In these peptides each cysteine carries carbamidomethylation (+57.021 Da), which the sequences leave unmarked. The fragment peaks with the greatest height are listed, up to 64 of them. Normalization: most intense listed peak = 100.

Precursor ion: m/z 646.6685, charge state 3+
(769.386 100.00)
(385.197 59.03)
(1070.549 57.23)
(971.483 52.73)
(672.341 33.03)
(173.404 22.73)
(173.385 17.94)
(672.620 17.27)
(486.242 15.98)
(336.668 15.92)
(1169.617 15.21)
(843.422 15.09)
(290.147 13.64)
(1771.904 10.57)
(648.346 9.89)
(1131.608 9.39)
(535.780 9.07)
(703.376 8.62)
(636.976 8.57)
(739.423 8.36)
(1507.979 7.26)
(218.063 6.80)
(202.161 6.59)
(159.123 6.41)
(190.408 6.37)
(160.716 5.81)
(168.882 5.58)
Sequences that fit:
1) M[Oxidation]LQHGFLAGVVPPGLDDR (90%)
Mods: oxidation on M1 | Molecular formula: C86H136N24O25S | Monoisotopic mass: 1936.9829 Da | Precursor error: +0.4 ppm | Matched intensity: 65% | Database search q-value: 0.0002 | From protein: Putative glycine dehydrogenase (Decarboxylating) subunit 1 (gcvPA, A0A0D8FYA5) | Order taken from the database: M1-L7, A8-G9, P13-D16, D17-R18
Assignments:
y2	290.147
y6++	336.668
y7++	385.197
b9++	486.242
b10++	535.780
y7	769.386
b7	843.422
b9	971.483
b10	1070.549
b11	1169.617

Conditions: In terms of species, the sample is from Ferrimicrobium acidiphilum DSM 19497. Conditions of this sample: run type: fraction series; strain: DSM 19497; material: cells; fraction: basic reverse phase fraction 03. Digest: trypsin. Mass spectrometer: Orbitrap Fusion. Fragmentation method: HCD.